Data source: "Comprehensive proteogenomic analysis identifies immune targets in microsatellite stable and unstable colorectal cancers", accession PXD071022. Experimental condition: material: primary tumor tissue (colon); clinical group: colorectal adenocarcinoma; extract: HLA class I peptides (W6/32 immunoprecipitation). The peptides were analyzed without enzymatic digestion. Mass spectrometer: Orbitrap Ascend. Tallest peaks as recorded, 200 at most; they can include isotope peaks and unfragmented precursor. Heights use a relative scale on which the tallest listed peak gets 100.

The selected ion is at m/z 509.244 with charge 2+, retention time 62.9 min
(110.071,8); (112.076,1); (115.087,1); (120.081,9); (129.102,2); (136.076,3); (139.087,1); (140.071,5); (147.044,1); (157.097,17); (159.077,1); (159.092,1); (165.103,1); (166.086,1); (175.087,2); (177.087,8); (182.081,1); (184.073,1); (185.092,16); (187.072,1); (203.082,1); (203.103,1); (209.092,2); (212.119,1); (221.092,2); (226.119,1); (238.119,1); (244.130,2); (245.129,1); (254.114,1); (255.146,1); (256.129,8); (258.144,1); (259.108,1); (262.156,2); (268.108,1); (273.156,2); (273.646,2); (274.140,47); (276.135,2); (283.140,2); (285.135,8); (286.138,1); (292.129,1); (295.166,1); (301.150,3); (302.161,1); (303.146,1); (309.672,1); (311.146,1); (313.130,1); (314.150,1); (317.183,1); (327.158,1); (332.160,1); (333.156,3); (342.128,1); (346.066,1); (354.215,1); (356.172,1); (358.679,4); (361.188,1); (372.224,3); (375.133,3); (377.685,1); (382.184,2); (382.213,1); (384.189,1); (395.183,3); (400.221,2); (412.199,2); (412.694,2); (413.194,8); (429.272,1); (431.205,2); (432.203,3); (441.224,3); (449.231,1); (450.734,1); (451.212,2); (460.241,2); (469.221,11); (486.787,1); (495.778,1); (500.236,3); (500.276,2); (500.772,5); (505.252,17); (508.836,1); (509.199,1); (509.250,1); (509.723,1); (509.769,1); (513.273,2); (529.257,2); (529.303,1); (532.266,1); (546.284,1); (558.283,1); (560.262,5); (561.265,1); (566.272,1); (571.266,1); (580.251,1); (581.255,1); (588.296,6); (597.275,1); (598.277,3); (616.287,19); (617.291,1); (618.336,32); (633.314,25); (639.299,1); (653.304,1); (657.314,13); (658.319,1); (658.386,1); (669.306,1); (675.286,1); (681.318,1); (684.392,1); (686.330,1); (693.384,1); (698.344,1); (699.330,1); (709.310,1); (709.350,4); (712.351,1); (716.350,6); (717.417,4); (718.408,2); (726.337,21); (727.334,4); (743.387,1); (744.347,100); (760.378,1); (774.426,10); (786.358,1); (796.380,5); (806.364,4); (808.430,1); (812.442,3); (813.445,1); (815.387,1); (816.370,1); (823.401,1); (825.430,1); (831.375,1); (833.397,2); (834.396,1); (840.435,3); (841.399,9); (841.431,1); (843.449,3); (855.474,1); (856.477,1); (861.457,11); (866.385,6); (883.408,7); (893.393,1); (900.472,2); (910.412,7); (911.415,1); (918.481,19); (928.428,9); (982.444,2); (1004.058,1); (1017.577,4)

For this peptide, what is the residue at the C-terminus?
Alanine, written A.

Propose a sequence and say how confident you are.
SPFHFQPSA (secure, 99%)

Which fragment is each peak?
744.347 is b6, 274.140 is y3, 726.337 is b6-H2O, 616.287 is b5, 157.097 is a2, 185.092 is b2, 657.314 is PFHFQ internal, 469.221 is b4, 928.428 is b8, 120.081 is imm(F), 841.399 is b7, 110.071 is imm(H), 177.087 is y2, 413.194 is HFQ internal, 285.135 is FH internal, 256.129 is y3-H2O, 716.350 is a6, 588.296 is a5, 560.262 is FHFQ internal, 727.334 is b6-H2O M+1, 441.224 is a4, 598.277 is b5-H2O, 500.236 is parent-H2O^2, 432.203 is FHF internal, 412.694 is b7-NH3^2, 529.257 is PFHF internal, 412.199 is b7-H2O^2, 451.212 is b4-H2O, 833.397 is y7, 276.135 is FQ internal, 226.119 is QP internal, 314.150 is b3-H2O, 159.077 is y2-H2O, 816.370 is y7-NH3, 384.189 is y4-H2O, 815.387 is y7-H2O, 332.160 is b3, 686.330 is y6, 669.306 is y6-NH3, 658.319 is PFHFQ internal M+1, 245.129 is PF internal, 834.396 is y7 M+1, 561.265 is FHFQ internal M+1, 286.138 is FH internal M+1, 617.291 is b5 M+1
Likely interfering peptide: VGSGVIGRSW, charge 2, m/z 509.28; its peaks: 244.130 is b3, 292.129 is y2, 301.150 is b4, 400.221 is b5, 505.252 is y4, 618.336 is y5, 774.426 is y7, 861.457 is y8, 918.481 is y9